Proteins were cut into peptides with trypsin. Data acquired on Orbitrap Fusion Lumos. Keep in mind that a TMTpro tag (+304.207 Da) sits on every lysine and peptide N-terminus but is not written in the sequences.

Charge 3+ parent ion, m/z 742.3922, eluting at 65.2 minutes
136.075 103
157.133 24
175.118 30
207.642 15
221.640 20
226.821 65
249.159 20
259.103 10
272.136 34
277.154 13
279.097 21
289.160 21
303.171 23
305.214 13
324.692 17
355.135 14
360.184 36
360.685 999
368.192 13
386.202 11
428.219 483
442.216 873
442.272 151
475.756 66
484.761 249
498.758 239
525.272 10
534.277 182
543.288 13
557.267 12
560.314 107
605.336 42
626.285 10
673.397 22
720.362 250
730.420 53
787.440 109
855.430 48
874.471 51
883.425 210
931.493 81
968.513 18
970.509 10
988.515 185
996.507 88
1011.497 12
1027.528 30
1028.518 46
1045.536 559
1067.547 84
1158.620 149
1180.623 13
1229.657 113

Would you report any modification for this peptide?
No, there is none to report.

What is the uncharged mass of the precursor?
That works out to 2224.155 Da: (m/z − 1.00728) × 3.

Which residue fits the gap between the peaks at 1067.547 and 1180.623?
The residue mass of leucine or isoleucine (L/I) is 113.084, which matches the gap of 113.076.

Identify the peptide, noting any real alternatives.
1) HYDYIAIGGGSGGIASINR (prob. 0.99)

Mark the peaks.
imm. Y = 136.075, y1 = 175.118, b1++ = 221.640, int(YI-CO) = 249.159, int(GGGS) = 259.103, y2-NH3 = 272.136, int(YI) = 277.154, int(YD) = 279.097, y2 = 289.160, b2++ = 303.171, whole tag = 305.214, b3++ = 360.685, int(ASIN) = 386.202, b4++ = 442.216, b1 = 442.272, b5++ = 498.758, b6-H2O++ = 525.272, b6++ = 534.277, y5-NH3 = 543.288, y5 = 560.314, b2 = 605.336, y6 = 673.397, b3 = 720.362, y7 = 730.420, y8 = 787.440, a4 = 855.430, y9 = 874.471, b4 = 883.425, y10 = 931.493, a5 = 968.513, y11-H2O = 970.509, y11 = 988.515, b5 = 996.507, y12-H2O = 1027.528, y12-NH3 = 1028.518, y12 = 1045.536, b6 = 1067.547, y13 = 1158.620, b7 = 1180.623, y14 = 1229.657

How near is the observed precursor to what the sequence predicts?
The calculated m/z equals 742.3926; accordingly, the error equals -0.6 ppm.

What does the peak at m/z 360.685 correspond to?
The signal at m/z 360.685 corresponds to b3++, namely the first 3 residues (HYD), charge 2+.

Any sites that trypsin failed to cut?
Zero missed sites.